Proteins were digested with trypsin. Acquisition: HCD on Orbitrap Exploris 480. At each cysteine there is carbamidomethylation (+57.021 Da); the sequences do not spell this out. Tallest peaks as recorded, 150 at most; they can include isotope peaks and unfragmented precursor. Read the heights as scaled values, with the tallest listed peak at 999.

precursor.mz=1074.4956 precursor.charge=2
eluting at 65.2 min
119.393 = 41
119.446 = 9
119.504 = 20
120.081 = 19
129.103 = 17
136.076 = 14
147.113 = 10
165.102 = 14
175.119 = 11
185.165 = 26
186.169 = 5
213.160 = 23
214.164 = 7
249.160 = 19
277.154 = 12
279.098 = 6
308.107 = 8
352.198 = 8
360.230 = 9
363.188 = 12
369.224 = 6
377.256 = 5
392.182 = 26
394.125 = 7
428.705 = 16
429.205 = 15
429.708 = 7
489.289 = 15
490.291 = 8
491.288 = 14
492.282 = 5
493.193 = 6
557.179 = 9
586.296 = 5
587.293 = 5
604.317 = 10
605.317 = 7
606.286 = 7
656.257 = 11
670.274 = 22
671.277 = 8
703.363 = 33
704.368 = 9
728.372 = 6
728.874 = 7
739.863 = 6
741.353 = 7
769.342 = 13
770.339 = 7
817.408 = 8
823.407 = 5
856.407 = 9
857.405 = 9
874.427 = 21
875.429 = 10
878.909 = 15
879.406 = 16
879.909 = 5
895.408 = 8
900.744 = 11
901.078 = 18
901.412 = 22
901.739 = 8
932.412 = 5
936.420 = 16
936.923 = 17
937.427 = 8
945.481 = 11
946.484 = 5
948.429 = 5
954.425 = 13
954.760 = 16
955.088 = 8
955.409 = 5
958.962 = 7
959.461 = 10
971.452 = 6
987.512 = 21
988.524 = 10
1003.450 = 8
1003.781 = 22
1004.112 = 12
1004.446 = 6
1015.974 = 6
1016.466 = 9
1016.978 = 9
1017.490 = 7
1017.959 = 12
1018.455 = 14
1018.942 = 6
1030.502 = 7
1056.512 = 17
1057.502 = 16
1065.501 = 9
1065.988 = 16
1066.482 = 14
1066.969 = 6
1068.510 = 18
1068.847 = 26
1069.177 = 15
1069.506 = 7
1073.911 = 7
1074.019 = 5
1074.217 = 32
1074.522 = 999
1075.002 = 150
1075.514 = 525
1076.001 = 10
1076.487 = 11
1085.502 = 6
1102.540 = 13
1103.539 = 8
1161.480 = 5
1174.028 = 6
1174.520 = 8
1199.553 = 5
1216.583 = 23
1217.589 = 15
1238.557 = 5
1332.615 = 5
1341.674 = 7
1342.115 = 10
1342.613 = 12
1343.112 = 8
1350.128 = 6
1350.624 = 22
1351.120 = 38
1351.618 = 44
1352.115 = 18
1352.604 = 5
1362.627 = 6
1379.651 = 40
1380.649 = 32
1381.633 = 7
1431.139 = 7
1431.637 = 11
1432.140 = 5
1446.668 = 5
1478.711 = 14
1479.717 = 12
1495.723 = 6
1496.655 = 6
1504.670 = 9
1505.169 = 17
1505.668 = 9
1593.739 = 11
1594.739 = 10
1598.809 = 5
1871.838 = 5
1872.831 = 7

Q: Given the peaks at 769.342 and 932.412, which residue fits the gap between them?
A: Here the gap is 163.070, a match for tyrosine (Y) with its residue mass of 163.063.

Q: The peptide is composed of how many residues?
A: Residue count: 18.

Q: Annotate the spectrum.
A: y1 +K 147.113 | y3 +SE 363.188 | y4 +K 491.288 | y6 +PD 703.363 | y7 +N 817.408 | y8 +G 874.427 | y9 +L 987.512 | y10 +D 1102.540 | y11 +N 1216.583 | y12 +Y 1379.651 | y13 +V 1478.711 | y13++ 739.863 | y14 +D 1593.739 | y15++ +Y 878.909 | y16 +D 1871.838 | y16++ 936.420 | y17++ +Y 1017.959 | b2 +IY 277.154 | b3 +D 392.182 | b5 +YD 670.274 | b6 +V 769.342 | b7 +Y 932.412 | b9 +ND 1161.480 | b16 1872.831 | y1-H2O 129.103 | y8-NH3 857.405 | y10-NH3 1085.502 | y11-NH3 1199.553 | y12-NH3 1362.627 | a2 249.160 | precursor-H2O++ 1065.501 | precursor-NH3++ 1065.988 | int DYD 394.125 | int DYDV 493.193 | imm(Y) 136.076 | b5 isotope 671.277 | y6 isotope 704.368 | b6 isotope 770.339 | y8 isotope 875.429 | y15++ isotope 879.406 | y15++ 2nd isotope 879.909 | y16++ isotope 936.923 | y16++ 2nd isotope 937.427 | y9 isotope 988.524 | y17++ isotope 1018.455 | precursor-NH3++ isotope 1066.482 | y10 isotope 1103.539 | y11 isotope 1217.589 | y12 isotope 1380.649 | y13 isotope 1479.717 | y14 isotope 1594.739

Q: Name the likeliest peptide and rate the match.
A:
- IYDYDVYNDLGNPDKSEK	secure
Further peaks fit a co-eluting peptide: LVFCPQQAEDDKCGDIGISIDHDDGTRR, charge 3, m/z 1073.16; its peaks: y1 175.119 | b2 213.160 | b3 360.230 | y4 489.289 | y5 604.317 | y7 856.407